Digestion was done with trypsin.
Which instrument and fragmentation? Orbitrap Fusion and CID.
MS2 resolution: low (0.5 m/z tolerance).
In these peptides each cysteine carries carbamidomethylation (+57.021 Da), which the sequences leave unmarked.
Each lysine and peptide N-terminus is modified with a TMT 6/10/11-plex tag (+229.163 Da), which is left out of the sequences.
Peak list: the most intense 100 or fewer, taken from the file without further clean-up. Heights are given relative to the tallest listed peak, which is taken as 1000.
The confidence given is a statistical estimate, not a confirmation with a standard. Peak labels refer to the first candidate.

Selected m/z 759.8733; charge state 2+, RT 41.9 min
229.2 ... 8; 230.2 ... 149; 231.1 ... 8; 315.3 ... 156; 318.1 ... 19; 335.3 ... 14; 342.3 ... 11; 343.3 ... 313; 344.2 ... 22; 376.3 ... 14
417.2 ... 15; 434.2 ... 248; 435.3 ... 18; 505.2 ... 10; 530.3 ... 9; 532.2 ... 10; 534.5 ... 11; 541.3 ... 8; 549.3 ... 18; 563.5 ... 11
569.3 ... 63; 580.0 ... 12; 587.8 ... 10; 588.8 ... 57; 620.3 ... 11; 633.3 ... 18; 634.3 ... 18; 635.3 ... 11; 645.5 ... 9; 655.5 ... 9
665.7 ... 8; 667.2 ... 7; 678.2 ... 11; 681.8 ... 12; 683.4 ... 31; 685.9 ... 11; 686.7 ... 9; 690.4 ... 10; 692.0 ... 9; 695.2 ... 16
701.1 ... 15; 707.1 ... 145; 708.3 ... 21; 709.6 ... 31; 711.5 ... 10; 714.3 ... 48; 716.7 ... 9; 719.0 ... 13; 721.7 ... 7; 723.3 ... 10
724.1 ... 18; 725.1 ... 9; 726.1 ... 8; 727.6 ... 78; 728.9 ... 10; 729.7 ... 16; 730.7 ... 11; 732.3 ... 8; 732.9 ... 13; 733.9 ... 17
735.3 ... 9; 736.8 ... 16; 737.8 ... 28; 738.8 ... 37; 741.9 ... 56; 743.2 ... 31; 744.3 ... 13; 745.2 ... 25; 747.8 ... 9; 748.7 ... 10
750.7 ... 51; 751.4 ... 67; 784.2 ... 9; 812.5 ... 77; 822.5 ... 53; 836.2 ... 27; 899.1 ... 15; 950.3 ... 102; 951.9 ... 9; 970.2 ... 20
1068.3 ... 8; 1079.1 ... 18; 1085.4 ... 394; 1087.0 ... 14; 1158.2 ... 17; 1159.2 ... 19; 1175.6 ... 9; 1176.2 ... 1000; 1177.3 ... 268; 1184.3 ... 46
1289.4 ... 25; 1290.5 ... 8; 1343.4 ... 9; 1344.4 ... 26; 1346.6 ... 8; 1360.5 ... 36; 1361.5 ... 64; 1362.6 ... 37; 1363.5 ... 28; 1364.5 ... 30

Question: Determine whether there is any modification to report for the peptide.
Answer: No modifications to list.

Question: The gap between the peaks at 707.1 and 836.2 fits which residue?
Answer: The residue mass of glutamate (E) is 129.0, which matches the gap of 129.1.

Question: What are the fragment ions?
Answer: 1176.2: y10+, 1085.4: b8+, 343.3: b1+, 1177.3: y10+ isotope, 434.2: y3+, 315.3: a1+, 707.1: y6+, 950.3: y8+, 812.5: b5+, 569.3: b3+, 588.8: y10++, 683.4: b4+, 836.2: y7+, 1344.4: b10+, 708.3: y6+ isotope, 435.3: y3+ isotope

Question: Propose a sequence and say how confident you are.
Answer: IPENESADVCR
P(correct): 99%